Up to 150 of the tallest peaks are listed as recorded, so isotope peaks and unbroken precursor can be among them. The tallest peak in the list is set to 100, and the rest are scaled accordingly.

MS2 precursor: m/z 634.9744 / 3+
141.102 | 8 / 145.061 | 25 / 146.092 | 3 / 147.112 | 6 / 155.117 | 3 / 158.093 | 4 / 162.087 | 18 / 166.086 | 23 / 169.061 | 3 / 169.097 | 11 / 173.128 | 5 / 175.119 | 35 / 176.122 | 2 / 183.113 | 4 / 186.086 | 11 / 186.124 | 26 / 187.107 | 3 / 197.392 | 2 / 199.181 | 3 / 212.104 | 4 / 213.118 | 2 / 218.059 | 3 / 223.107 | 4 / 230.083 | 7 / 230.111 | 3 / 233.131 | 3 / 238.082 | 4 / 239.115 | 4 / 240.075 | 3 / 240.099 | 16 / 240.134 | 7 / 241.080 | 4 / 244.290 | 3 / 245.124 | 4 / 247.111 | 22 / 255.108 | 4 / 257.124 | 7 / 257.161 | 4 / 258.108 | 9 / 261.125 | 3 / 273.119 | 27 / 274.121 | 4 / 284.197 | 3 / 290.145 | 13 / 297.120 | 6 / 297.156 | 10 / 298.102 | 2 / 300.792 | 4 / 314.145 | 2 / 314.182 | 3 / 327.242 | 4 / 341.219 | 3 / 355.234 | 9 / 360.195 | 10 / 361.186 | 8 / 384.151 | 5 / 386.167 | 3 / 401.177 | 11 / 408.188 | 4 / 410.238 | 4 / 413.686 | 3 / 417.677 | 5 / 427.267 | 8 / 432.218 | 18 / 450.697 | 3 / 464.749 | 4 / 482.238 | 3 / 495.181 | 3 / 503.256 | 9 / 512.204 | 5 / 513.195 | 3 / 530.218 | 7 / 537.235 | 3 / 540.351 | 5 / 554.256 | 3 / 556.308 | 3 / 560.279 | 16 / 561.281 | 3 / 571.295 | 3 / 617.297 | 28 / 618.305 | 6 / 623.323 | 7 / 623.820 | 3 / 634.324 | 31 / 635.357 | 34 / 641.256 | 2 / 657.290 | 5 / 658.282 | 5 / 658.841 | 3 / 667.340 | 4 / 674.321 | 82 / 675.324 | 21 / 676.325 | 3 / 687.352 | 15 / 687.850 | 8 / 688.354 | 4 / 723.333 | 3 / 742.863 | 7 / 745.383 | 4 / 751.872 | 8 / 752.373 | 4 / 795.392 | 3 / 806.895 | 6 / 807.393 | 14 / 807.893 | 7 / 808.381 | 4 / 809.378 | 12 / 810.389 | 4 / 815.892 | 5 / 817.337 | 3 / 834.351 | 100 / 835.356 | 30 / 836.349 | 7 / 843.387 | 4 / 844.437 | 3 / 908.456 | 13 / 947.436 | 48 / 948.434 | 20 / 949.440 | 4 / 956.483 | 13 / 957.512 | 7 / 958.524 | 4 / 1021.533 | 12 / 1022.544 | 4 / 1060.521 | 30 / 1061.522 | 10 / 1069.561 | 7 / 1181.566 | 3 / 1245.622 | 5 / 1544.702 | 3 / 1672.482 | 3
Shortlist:
- SGQQEGAK[Carbamidomethyl]LLC[Carbamidomethyl]GGGAAADR (confidence 90%)
Modifications: carbamidomethylation on K8 and carbamidomethylation on C11
Theoretical neutral mass: 1901.9014 Da
Mass error: -0.0 ppm
Matched intensity: 65%
Species: Rattus norvegicus
Fragment matches: 145.061 b_2 | 158.093 y_1-NH3 | 175.119 y_1 | 176.122 y_1 isotope | 186.086 GQ internal | 218.059 C[Carbamidomethyl]G internal | 240.099 QE-H2O internal | 245.124 a_3 | 255.108 b_3-H2O | 257.124 QQ internal | 257.161 AK[Carbamidomethyl] internal | 258.108 QE internal | 273.119 b_3 | 274.121 LC[Carbamidomethyl] internal | 290.145 y_2 | 314.145 GQQ internal | 314.182 GAK[Carbamidomethyl] internal | 361.186 y_3 | 384.151 b_4-NH3 | 386.167 QQE internal | 401.177 b_4 | 413.686 b_8-NH3 2+ | 417.677 y_9 2+ | 427.267 GAK[Carbamidomethyl]L internal | 432.218 y_4 | 503.256 y_5 | 512.204 b_5-H2O | 513.195 b_5-NH3 | 530.218 b_5 | 560.279 y_6 | 561.281 y_6 isotope | 617.297 y_7 | 618.305 y_7 isotope | 623.323 y_12 2+ | 623.820 y_12 2+ isotope | 641.256 b_7-NH3 | 657.290 y_8-NH3 | 658.282 b_7 | 658.841 y_13 2+ | 674.321 y_8 | 675.324 y_8 isotope | 676.325 y_8 2nd isotope | 687.352 y_14 2+ | 687.850 y_14 2+ isotope | 688.354 y_14 2+ 2nd isotope | 742.863 y_15-H2O 2+ | 751.872 y_15 2+ | 752.373 y_15 2+ isotope | 806.895 y_16-H2O 2+ | 807.393 b_17 2+ | 807.893 b_17 2+ isotope | 815.892 y_16 2+ | 817.337 y_9-NH3 | 834.351 y_9 | 835.356 y_9 isotope | 843.387 b_8 | 947.436 y_10 | 948.434 y_10 isotope | 949.440 y_10 2nd isotope | 956.483 b_9 | 1060.521 y_11 | 1061.522 y_11 isotope | 1069.561 b_10 | 1245.622 y_12

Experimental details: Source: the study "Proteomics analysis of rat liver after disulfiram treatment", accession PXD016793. Source organism: Rattus norvegicus. Protein cleavage by trypsin. Fragmentation by HCD; spectra measured on Q Exactive.